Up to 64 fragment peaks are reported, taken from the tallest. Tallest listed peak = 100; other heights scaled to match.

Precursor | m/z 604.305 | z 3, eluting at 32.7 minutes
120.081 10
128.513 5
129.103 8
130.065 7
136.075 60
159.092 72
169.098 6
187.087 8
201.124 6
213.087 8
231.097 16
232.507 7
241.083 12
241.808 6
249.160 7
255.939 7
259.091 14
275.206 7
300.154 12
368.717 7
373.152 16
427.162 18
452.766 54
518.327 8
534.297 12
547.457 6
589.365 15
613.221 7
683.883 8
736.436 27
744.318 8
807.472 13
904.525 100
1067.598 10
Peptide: EEWADLYPAFAATAKK [0.99]
Molecular formula: C85H123N19O25; Explained intensity: 89%; From protein: Rubrerythrin family protein (CPZ25_016520, A0A4P9CB56); Organism: Eubacterium maltosivorans; Measured neutral mass: 1809.893 Da
Annotation:
mz,ion
120.081,immonium F
129.103,y1-H2O
136.075,immonium Y
159.092,immonium W
169.098,int. PA
231.097,a2
241.083,b2-H2O
259.091,b2
275.206,y2
300.154,int. ADL
368.717,y7++
373.152,int. WAD
427.162,b3-H2O
452.766,y9++
518.327,y5
534.297,y10++
589.365,y6
613.221,b5-H2O
683.883,y13++
736.436,y7
744.318,b6
807.472,y8
904.525,y9
1067.598,y10

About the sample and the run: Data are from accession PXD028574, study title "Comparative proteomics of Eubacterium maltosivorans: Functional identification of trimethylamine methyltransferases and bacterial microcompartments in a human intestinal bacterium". Sampled organism(s): Eubacterium maltosivorans. Eubacterium maltosivorans, a human gut bacterium, was grown on different quaternary amines (carnitine, choline, betaine) and a further condition to identify proteins such as trimethylamine methyltransferases and bacterial microcompartment proteins involved in their degradation. Each condition was done in two biological replicates and analysed by shotgun proteomics. Sample details: material: cells; medium: basal medium with 2.5 g/L peptone and 2.5 g/L yeast extract; treatment: carnitine; dose: 20 mM; time: late exponential phase. Digestion enzyme: trypsin. The peptide ions were fragmented by HCD; the mass spectrometer was Orbitrap Exploris 480.